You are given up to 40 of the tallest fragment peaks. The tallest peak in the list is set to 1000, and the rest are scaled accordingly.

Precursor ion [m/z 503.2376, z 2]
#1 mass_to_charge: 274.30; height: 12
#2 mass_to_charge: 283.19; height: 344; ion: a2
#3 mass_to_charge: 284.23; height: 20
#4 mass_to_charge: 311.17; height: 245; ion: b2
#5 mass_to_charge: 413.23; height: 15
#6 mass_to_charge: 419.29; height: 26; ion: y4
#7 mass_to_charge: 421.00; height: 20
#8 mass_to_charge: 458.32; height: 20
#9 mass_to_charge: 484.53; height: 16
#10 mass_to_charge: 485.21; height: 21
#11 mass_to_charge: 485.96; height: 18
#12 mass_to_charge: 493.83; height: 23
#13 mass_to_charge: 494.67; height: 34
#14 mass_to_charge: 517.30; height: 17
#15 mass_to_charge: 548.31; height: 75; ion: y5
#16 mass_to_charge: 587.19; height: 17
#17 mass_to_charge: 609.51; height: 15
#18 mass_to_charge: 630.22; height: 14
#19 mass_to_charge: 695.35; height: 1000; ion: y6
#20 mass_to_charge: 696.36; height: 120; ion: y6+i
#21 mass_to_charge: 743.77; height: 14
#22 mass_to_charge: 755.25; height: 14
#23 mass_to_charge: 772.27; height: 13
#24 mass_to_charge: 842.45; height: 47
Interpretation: YFFENASK
Reliability: very high, 99%
Also possible: none found
PTMs: none
Elemental formula: C48H64N10O14
Error: +0.3 ppm
Share of listed intensity explained: 84%
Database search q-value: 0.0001
Observed mass: 1004.461 Da

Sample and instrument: The study covers Bathymodiolus thermophilus and Bathymodiolus azoricus. Sample conditions: material: gill tissue. Protein digestion was performed with trypsin. Fragment m/z values are accurate only to about 0.5.